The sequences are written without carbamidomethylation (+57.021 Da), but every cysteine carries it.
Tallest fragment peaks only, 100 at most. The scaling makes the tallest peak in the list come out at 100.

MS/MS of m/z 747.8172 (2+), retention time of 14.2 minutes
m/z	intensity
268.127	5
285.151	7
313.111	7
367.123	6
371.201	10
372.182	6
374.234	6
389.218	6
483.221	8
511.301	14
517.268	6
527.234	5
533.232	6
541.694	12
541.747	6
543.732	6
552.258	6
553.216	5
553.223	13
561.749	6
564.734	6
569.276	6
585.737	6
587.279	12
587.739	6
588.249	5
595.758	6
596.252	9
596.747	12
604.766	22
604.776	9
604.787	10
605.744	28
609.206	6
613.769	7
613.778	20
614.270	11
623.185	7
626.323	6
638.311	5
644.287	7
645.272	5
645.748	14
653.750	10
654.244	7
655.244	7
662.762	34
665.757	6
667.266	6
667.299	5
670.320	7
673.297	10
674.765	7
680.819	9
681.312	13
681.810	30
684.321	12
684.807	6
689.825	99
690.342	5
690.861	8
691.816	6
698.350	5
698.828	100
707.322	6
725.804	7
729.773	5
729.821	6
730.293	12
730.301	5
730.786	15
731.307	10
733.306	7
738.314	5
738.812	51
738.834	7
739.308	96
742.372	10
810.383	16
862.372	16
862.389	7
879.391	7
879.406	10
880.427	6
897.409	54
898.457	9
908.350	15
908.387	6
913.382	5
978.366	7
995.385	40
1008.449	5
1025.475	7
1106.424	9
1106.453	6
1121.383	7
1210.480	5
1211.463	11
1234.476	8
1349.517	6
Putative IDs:
1. GLNSQSS(+79.97)DDHLNK: confident, 99%
PTMs: phosphorylation on S7
Formula: C56H92N19O27P
Precursor mass error: +3.4 ppm
Matched intensity: 49%
Measured neutral mass: 1493.620 Da
Residues the ladder does not order: G1-L2, S7-D8
What each peak is: {"prec-H3PO4(2+)": 698.828, "prec-NH3(2+)": 739.308, "y8-H3PO4": 897.409, "prec-H2O(2+)": 738.812, "y8": 995.385, "y11(2+)": 662.762, "y10(2+)": 605.744, "y11-H3PO4(2+)": 613.778, "y7-H3PO4": 810.383, "y7": 908.350, "y4": 511.301, "y10-H2O(2+)": 596.747, "b6": 587.279, "y11-H2O(2+)": 653.750, "y9-NH3": 1106.424, "b5-NH3": 483.221, "b11": 1234.476, "b3": 285.151, "y12-H3PO4(2+)": 670.320, "y9-H3PO4": 1025.475, "b12(2+)": 674.765, "y8-NH3": 978.366, "b10": 1121.383, "y11-NH3(2+)": 654.244, "b6-H2O": 569.276, "y3": 374.234, "b12-H2O(2+)": 665.757, "y5": 626.323, "b4": 372.182, "y10": 1210.480, "y9-H2O(2+)": 553.216, "b3-NH3": 268.127}

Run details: The biological material was derived from Homo sapiens. Sample details: strain: HEK293T; material: cell lysate; extract: TiO2 phosphopeptide enrichment. Protease used: trypsin.